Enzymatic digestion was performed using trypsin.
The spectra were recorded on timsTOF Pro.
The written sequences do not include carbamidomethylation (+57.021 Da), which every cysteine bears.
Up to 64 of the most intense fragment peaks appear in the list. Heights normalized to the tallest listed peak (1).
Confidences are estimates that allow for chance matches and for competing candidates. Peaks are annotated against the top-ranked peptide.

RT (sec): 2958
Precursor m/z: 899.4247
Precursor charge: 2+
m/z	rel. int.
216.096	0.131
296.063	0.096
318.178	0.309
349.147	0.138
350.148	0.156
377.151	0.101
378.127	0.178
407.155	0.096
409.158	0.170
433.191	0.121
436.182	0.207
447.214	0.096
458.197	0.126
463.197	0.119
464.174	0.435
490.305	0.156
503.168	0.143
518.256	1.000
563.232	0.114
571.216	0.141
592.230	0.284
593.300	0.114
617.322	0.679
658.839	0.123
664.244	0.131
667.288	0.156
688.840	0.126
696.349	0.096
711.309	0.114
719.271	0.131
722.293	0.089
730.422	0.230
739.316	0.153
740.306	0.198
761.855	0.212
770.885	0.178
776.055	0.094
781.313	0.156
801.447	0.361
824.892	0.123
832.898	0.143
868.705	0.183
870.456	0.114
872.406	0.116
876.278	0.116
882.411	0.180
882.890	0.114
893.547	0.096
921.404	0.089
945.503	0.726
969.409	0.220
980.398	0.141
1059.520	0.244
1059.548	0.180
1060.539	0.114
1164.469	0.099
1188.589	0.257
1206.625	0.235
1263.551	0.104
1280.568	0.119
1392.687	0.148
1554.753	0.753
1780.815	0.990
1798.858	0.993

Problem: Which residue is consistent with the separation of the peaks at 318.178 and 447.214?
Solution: The gap comes to 129.036. The residue that fits is glutamate (E), residue mass 129.043.

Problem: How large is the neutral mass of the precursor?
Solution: Subtract 1.00728 from the m/z and multiply the result by 2: 1796.835 Da.

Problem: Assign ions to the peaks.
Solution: 216.096 a2 | 318.178 y3 | 407.155 b3 | 436.182 a4 | 447.214 y4 | 464.174 b4 | 518.256 y5 | 592.230 b5 | 617.322 y6 | 658.839 y13-H2O++ | 696.349 y14++ | 711.309 a6 | 730.422 y7 | 739.316 b6 | 801.447 y8 | 870.456 y9-H2O | 945.503 y10 | 1059.548 y11 | 1188.589 y12-H2O | 1206.625 y12 | 1263.551 b12-NH3 | 1280.568 b12 | 1554.753 y15

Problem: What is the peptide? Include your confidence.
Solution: NEYGQFNGSALVAENGK
Estimated probability: 99%